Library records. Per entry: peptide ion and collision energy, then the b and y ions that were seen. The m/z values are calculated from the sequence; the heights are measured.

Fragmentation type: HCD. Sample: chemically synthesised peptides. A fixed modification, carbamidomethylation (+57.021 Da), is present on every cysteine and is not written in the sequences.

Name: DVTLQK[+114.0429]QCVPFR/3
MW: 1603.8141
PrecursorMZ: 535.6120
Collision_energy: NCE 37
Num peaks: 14
175.1190 21 y1
210.1237 3 y3^2+
215.1026 20 b2
316.1503 10 b3
322.1874 7 y2
419.2401 100 y3
429.2344 2 b4
518.3085 17 y4
524.7715 3 y7^2+
557.2930 2 b5
678.3392 41 y5
806.3978 34 y6
1048.5356 24 y7
1176.5942 15 y8

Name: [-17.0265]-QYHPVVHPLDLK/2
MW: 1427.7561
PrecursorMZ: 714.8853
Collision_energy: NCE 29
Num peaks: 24
147.1128 12 y1
260.1969 42 y2
375.2238 13 y3
412.1616 100 b3
422.7086 2 b7^2+
471.2350 1 b8^2+
488.3079 4 y4
509.2143 5 b4
509.3082 10 y9^2+
527.7771 2 b9^2+
577.8376 10 y10^2+
585.2905 33 b10^2+
585.3607 34 y5
608.2827 18 b5
641.8326 8 b11^2+
707.3511 25 b6
722.4196 19 y6
821.4880 10 y7
844.4100 21 b7
920.5564 5 y8
1017.6091 69 y9
1054.5469 4 b9
1169.5739 19 b10
1282.6578 3 b11

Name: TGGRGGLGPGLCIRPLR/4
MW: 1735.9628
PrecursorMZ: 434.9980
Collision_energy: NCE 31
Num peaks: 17
159.0764 2 b2
175.1190 6 y1
327.7241 1 y5^2+
361.2148 25 y9^3+
380.2220 2 y10^3+
385.2558 4 y3
407.7394 4 y6^2+
464.2815 6 y7^2+
486.2419 6 b6
492.7922 53 y8^2+
526.9718 20 y15^3+
541.3186 41 y9^2+
545.9790 100 y16^3+
569.8293 25 y10^2+
599.3260 6 b7
656.3475 12 b8
683.3928 3 y13^2+

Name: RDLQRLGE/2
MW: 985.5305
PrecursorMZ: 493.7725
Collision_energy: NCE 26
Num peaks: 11
148.0604 19 y1
205.0819 52 y2
272.1353 72 b2
318.1660 18 y3
335.1932 49 b5^2+
391.7352 16 b6^2+
420.2459 38 b7^2+
513.2780 21 b4
602.3256 14 y5
715.4097 100 y6
830.4366 50 y7

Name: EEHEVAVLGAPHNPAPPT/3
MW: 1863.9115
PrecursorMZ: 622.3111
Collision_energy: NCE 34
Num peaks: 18
120.0655 2 y1
217.1183 63 y2
314.1711 100 y3
396.1514 14 b3
482.7404 2 b9^2+
518.2589 2 b10^2+
525.1940 15 b4
536.2827 1 y11^2+
624.2624 12 b5
635.3148 8 b12^2+
692.3362 20 b13^2+
695.2995 18 b6
740.8626 3 b14^2+
776.3812 10 b15^2+
794.3679 15 b7
907.4520 3 b8
964.4734 4 b9
1035.5105 6 b10

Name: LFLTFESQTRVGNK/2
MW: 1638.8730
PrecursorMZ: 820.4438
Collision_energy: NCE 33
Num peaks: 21
147.1128 16 y1
261.1598 100 b2
318.1772 9 y3
374.2438 16 b3
417.2456 8 y4
475.2915 11 b4
509.7674 5 y9^2+
573.3467 9 y5
583.3016 11 y10^2+
633.8255 27 y11^2+
674.3944 14 y6
690.3695 34 y12^2+
763.9017 14 y13^2+
802.4530 16 y7
889.4850 52 y8
1018.5276 52 y9
1165.5961 58 y10
1223.6418 6 b10
1266.6437 61 y11
1322.7103 3 b11
1379.7318 23 y12

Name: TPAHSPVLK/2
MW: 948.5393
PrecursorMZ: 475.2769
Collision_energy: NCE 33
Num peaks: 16
147.1128 100 y1
199.1077 47 b2
260.1969 35 y2
270.1448 55 b3
340.7081 33 y6^2+
376.2267 19 y7^2+
407.2037 12 b4
424.7531 77 y8^2+
456.3181 37 y4
494.2358 24 b5
543.3501 43 y5
680.4090 41 y6
690.3569 53 b7
751.4461 45 y7
803.4410 16 b8
848.4988 7 y8

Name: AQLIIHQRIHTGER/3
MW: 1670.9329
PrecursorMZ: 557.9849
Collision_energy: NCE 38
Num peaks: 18
175.1190 35 y1
181.0951 1 y3^2+
200.1030 88 b2
300.1484 2 y5^2+
304.1616 1 y2
313.1870 30 b3
361.1830 6 y3
426.2711 2 b4
434.7410 6 y7^2+
462.2307 11 y4
498.7703 21 y8^2+
567.2997 64 y9^2+
599.2896 11 y5
623.8418 84 y10^2+
680.3839 77 y11^2+
712.3737 14 y6
736.9258 100 y12^2+
800.9551 4 y13^2+